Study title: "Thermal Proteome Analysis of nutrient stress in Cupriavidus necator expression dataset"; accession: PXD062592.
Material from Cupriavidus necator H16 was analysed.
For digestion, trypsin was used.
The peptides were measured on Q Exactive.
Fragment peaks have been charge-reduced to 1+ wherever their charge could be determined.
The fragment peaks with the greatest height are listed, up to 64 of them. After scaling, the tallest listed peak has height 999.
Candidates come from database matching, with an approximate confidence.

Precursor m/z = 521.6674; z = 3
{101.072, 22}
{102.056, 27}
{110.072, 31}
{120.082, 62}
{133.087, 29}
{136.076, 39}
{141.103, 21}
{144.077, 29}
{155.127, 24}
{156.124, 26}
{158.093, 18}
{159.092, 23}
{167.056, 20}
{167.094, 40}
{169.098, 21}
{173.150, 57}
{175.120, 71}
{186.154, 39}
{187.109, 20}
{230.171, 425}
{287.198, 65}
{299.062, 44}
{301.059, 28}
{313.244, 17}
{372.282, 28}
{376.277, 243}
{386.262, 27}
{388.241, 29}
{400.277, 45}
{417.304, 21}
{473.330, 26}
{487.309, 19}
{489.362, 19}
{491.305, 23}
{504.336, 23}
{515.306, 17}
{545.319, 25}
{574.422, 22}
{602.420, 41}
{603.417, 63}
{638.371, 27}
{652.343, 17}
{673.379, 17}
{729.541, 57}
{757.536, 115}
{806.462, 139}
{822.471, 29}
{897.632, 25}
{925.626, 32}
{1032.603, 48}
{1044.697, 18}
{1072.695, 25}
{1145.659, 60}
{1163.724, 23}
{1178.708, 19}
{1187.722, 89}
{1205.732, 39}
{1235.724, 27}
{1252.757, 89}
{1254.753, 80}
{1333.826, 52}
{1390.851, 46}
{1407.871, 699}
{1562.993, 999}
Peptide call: (+229.16)-GLK(+229.16)PAFDK(+229.16), probability 98%
Modified residues: a TMT 6/10/11-plex tag on the N-terminus, a TMT 6/10/11-plex tag on K3 and a TMT 6/10/11-plex tag on K8 | Molecular formula: C65[13C]12H126N13[15N]3O17 | Calculated mass: 1561.9800 Da | Error: +0.2 ppm | Matched intensity: 51% | Cleavages seen: 5 of 7 | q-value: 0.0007 | Source protein: Acetyl-CoA acetyltransferase (phaA, P14611) | Location: 231-238 | Species: Cupriavidus necator | Neutral mass: 1561.980 Da | Specificity: one end was not made by the enzyme | Order taken from the database: G1-L2, P4-A5
Fragment ions:
immonium F	120.082
tag ion	230.171
a2	372.282
y1	376.277
b2	400.277
y2	491.305
y3	638.371
a3	729.541
b3	757.536
y5	806.462
a5	897.632
b5	925.626
a6	1044.697
b6	1072.695
y6	1163.724
b7	1187.722
precursor	1562.993